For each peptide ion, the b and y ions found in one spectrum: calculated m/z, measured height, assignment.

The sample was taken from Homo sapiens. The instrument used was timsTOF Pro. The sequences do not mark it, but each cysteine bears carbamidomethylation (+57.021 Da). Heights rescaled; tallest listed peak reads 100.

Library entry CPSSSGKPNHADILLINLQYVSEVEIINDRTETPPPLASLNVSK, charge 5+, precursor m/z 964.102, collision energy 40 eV
345.123 56 b3
561.830 82 y11 2+
704.303 24 b7
732.849 100 b14 2+
845.933 51 b16 2+
902.954 55 b17 2+
1025.599 73 y10

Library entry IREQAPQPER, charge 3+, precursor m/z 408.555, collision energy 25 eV
270.192 47 b2
299.669 24 b5 2+
304.162 62 y2
313.666 25 y5 2+
349.185 39 y6 2+
399.235 31 b3
401.214 52 y3
527.294 100 b4
529.273 18 y4
598.331 67 b5
626.326 28 y5
695.383 23 b6
697.363 21 y6
823.442 3 b7

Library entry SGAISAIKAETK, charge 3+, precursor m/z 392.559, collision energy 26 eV
248.160 82 y2
424.248 59 y8 2+
448.240 66 y4
515.282 45 b11 2+
576.335 80 y5
600.335 100 b7
689.419 32 y6
847.488 45 y8

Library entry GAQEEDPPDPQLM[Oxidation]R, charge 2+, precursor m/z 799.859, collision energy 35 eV
257.124 74 b3
386.167 50 b4
435.238 49 y3
515.210 51 b5
630.237 94 b6
660.350 100 y5
727.289 87 b7
775.377 38 y6
872.429 88 y7
939.369 38 b9
969.482 91 y8
1084.509 30 y9
1213.552 26 y10
1342.594 45 y11
1424.600 51 b13

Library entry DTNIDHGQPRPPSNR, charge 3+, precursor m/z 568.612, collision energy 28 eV
331.125 77 b3
570.299 33 y5
573.300 65 y10 2+
630.813 100 y11 2+
687.355 44 y12 2+
744.377 38 y13 2+
753.316 50 b7
823.453 43 y7

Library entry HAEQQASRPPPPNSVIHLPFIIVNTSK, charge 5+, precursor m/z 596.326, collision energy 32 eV
234.145 41 y2
335.193 36 y3
338.146 47 b3
449.235 83 y4
454.720 77 b8 2+
466.204 100 b4
503.247 57 b9 2+
509.800 57 y9 2+
548.304 77 y5
551.773 71 b10 2+
594.263 12 b5
600.299 85 b11 2+
648.826 40 b12 2+
661.388 43 y6
665.300 15 b6
691.414 32 y12 2+
749.363 65 b14 2+
752.332 30 b7
774.472 78 y7
784.464 62 y14 2+
798.898 32 b15 2+
841.485 39 y15 2+
855.440 40 b16 2+
908.433 37 b8
921.540 31 y8
923.969 51 b17 2+
980.511 34 b18 2+
1005.486 32 b9
1018.593 29 y9
1102.572 15 b20 2+
1157.157 5 y21 2+
1192.676 20 y22 2+
1268.736 26 y11

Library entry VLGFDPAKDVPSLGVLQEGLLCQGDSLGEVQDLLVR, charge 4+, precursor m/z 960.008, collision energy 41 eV
486.280 86 y8 2+
500.355 27 y4
615.382 78 y5
698.877 100 b14 2+
743.441 87 y6
748.411 57 b15 2+
842.509 51 y7
844.917 75 y15 2+
943.488 25 b9
971.552 62 y8
1028.573 82 y9
1042.557 65 b10
1219.143 92 b23 2+
1228.690 51 y11

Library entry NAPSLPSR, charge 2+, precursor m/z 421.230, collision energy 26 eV
262.151 24 y2
359.204 64 y3
472.288 74 y4
559.320 100 y5
656.373 81 y6
727.410 24 y7

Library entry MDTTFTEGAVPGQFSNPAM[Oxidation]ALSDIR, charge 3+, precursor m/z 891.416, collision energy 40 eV
348.122 76 b3
411.213 71 y7 2+
674.383 85 y6
733.359 59 y13 2+
892.456 100 y8
1039.005 60 y20 2+
1271.100 53 y24 2+